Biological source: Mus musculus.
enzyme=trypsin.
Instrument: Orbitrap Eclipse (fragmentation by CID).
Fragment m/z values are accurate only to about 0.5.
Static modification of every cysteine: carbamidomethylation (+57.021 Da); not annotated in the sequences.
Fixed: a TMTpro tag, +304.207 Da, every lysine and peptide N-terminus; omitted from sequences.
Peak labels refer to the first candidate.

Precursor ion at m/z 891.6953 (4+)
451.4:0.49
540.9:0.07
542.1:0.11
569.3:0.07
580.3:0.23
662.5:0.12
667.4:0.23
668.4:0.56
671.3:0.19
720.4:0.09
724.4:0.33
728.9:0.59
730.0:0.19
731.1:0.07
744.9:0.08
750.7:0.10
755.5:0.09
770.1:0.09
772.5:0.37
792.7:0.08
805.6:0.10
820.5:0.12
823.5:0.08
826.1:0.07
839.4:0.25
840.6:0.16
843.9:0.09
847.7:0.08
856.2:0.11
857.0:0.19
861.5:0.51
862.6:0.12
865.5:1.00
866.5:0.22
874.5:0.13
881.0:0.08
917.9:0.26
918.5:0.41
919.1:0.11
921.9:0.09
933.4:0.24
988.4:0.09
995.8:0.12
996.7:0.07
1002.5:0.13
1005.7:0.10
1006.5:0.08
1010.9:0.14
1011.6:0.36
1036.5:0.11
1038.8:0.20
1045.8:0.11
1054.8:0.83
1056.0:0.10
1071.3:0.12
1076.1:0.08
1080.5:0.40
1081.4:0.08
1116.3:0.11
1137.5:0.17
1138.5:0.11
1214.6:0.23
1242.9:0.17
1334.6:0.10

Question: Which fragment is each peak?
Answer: 451.4 = y1; 540.9 = b7++; 569.3 = b8++; 580.3 = y2; 667.4 = y3; 668.4 = b3; 671.3 = y9++; 724.4 = y4; 728.9 = y10++; 772.5 = y11++; 861.5 = b13++; 865.5 = y12++; 917.9 = b14++; 921.9 = y13++; 933.4 = b6; 1002.5 = y6; 1010.9 = b15++; 1036.5 = y15++; 1054.8 = b16++; 1080.5 = b7; 1081.4 = b7 13C; 1116.3 = y16++; 1137.5 = b8; 1138.5 = b8 13C; 1242.9 = y19++

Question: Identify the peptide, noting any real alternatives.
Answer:
1. FSEPPAFGPVCDLLWSDPLEDYGSEK | high

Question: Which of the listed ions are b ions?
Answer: b3, b6, b7, b8, b13, b14, b15 and b16.

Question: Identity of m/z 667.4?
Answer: At m/z 667.4 the ion is y3, which denotes the last 3 residues (SEK), charge 1+.

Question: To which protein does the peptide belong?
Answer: Serine/threonine-protein phosphatase 2B catalytic subunit gamma isoform (Ppp3cc, P48455), residues 214 to 239.

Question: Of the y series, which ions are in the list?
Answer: y1, y2, y3, y4, y6, y9, y10, y11, y12, y13, y15, y16 and y19.